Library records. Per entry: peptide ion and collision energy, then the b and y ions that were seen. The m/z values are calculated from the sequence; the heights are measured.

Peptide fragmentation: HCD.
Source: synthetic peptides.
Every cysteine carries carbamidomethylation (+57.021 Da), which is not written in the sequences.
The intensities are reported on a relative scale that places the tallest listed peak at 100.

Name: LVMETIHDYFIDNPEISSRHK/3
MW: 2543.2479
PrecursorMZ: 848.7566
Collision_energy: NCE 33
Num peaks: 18
147.113 45 y1
213.160 84 b2
477.262 71 y8^2
574.291 17 b5
614.337 64 y5
727.421 75 y6
803.405 22 y13^2
856.464 42 y7
929.448 33 y15^2
939.460 23 b8
953.516 100 y8
1036.513 20 y17^2
1067.559 43 y9
1102.524 38 b9
1166.555 37 y19^2
1182.586 23 y10
1249.592 32 b10
1477.703 28 b12

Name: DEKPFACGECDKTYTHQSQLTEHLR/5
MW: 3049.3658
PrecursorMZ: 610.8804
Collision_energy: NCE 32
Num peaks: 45
175.119 38 y1
213.135 23 y3^2
245.077 24 b2
277.656 4 y4^2
288.203 26 y2
328.180 13 y5^2
344.669 5 b6^2
373.172 8 b3
384.722 7 y6^2
416.886 13 y10^3
425.262 70 y3
492.267 13 y8^2
504.923 5 y12^3
517.716 5 b9^2
554.305 59 y4
556.296 20 y9^2
617.293 24 b5
624.826 30 y10^2
655.352 100 y5
672.990 32 y16^3
675.350 17 y11^2
688.330 39 b6
716.004 7 y17^3
735.011 41 y18^3
756.881 12 y12^2
761.653 10 b19^3
768.436 47 y6
769.816 6 b13^2
788.355 52 y19^3
799.348 9 b20^3
807.405 27 y13^2
812.034 45 y20^3
848.361 16 b7
861.057 39 y21^3
871.453 14 y14^2
893.408 15 y22^3
896.495 25 y7
905.382 7 b8
928.966 8 y15^2
983.527 73 y8
1008.981 14 y16^2
1034.425 8 b9
1034.430 8 b17^2
1102.013 10 y18^2
1111.585 20 y9

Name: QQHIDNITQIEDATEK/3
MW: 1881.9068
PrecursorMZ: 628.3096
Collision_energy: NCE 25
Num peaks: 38
147.113 5 y1
257.124 3 b2
276.155 5 y2
311.651 1 b5^2
346.659 1 y6^2
368.672 28 b6^2
377.203 9 y3
394.183 7 b3
403.201 19 y7^2
425.214 35 b7^2
448.240 14 y4
467.230 60 y8^2
475.738 32 b8^2
507.267 4 b4
517.754 29 y9^2
539.767 24 b9^2
563.267 29 y5
574.296 2 y10^2
596.309 6 b10^2
622.294 14 b5
631.317 1 y11^2
660.831 2 b11^2
692.310 98 y6
736.337 50 b6
745.373 1 y13^2
753.863 1 b13^2
804.387 2 b14^2
805.394 100 y7
813.902 1 y14^2
849.421 41 b7
868.908 1 b15^2
933.452 73 y8
950.469 11 b8
1034.500 42 y9
1078.528 10 b9
1147.584 1 y10
1191.612 1 b10
1261.627 1 y11

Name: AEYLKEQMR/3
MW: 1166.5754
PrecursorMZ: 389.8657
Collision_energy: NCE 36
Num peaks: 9
175.119 47 y1
201.087 15 b2
306.159 11 y2
346.181 18 y5^2
402.723 4 y6^2
434.218 41 y3
563.261 97 y4
691.356 100 y5
804.440 30 y6

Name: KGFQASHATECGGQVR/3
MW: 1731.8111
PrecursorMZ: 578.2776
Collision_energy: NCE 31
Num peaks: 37
175.119 16 y1
186.124 6 b2
274.187 6 y2
333.192 4 b3
338.663 8 y6^2
378.693 80 b7^2
402.246 1 y3
414.212 40 b8^2
453.709 2 y8^2
459.267 10 y4
461.251 2 b4
464.735 33 b9^2
489.227 4 y9^2
516.289 56 y5
529.257 22 b10^2
532.288 5 b5
557.757 21 y10^2
601.273 14 y11^2
609.272 8 b11^2
619.320 23 b6
636.791 13 y12^2
637.783 2 b12^2
666.294 2 b13^2
676.320 95 y6
700.820 10 y13^2
730.323 5 b14^2
756.379 27 b7
774.355 20 y14^2
802.865 97 y15^2
805.362 71 y7
827.416 13 b8
906.410 100 y8
977.447 56 y9
1057.506 4 b10
1114.506 7 y10
1201.538 7 y11
1272.575 5 y12

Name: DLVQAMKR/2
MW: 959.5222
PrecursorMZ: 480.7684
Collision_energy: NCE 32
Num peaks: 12
175.119 37 y1
229.118 75 b2
303.214 6 y2
317.179 11 y5^2
328.187 10 b3
366.713 33 y6^2
423.255 9 y7^2
434.254 14 y3
456.245 2 b4
505.292 62 y4
633.350 100 y5
732.419 59 y6

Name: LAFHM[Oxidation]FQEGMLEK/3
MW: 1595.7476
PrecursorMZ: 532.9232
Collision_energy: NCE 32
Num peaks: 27
147.113 82 y1
185.128 76 b2
276.155 62 y2
308.649 5 b5^2
382.183 2 b6^2
389.239 58 y3
446.213 6 b7^2
469.256 11 b4
510.734 3 b8^2
520.280 16 y4
539.245 8 b9^2
577.301 100 y5
616.291 18 b5
633.286 78 y10^2
661.307 3 b11^2
706.344 95 y6
706.820 38 y11^2
725.828 3 b12^2
742.339 61 y12^2
763.360 21 b6
834.403 17 y7
891.418 6 b7
981.471 40 y8
1077.482 4 b9
1128.506 29 y9
1208.523 5 b10
1265.565 2 y10